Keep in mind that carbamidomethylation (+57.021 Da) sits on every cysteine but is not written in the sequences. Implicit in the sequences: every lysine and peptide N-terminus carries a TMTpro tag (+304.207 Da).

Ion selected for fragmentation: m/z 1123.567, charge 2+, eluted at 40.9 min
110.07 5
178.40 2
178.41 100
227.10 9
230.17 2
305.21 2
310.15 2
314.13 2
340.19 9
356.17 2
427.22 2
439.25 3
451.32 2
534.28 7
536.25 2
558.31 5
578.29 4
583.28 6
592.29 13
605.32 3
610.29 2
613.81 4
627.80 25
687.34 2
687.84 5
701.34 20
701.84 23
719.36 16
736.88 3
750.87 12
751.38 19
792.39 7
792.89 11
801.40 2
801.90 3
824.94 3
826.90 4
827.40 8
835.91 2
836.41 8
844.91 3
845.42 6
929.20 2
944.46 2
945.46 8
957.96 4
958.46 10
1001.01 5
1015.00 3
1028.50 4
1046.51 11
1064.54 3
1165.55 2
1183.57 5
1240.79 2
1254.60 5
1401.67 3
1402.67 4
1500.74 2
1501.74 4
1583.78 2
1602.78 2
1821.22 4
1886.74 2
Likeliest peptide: NDANPETHAFVTSPEIVT, 0.99
PTMs: only the fixed ones; Chemical formula: C92[13C]7H153N23[15N]2O34; Calculated monoisotopic mass: 2245.1187 Da; Bond coverage: 12 of 17; Protein: Aconitate hydratase, mitochondrial (ACO2, Q99798); Protein positions: 480-497; Organism: Homo sapiens
What each peak is:
558.31,y5
534.28,b2
605.32,b3
719.36,b4
945.46,b6
1046.51,b7
1183.57,b8
1254.60,b9
627.80,b9++
1401.67,b10
701.34,b10++
1500.74,b11
750.87,b11++
801.40,b12++
844.91,b13++
957.96,b15++
1028.50,b7-H2O
1165.55,b8-H2O
1583.78,b12-H2O
792.39,b12-H2O++
835.91,b13-H2O++
310.15,int THA
314.13,int SPE
340.19,int PEI
356.17,int HAF
427.22,int SPEI
439.25,int PEIV
536.25,int PETHA
110.07,H immonium
305.21,tag ion
701.84,b10++ isotope
751.38,b11++ isotope
792.89,b12-H2O++ isotope
801.90,b12++ isotope
845.42,b13++ isotope
1402.67,b10 isotope
1501.74,b11 isotope

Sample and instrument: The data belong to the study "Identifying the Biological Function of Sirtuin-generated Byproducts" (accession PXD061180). In terms of species, the sample is from Homo sapiens. Enzymatic digestion was performed using trypsin. Spectra from Orbitrap Fusion Lumos, fragmentation method HCD.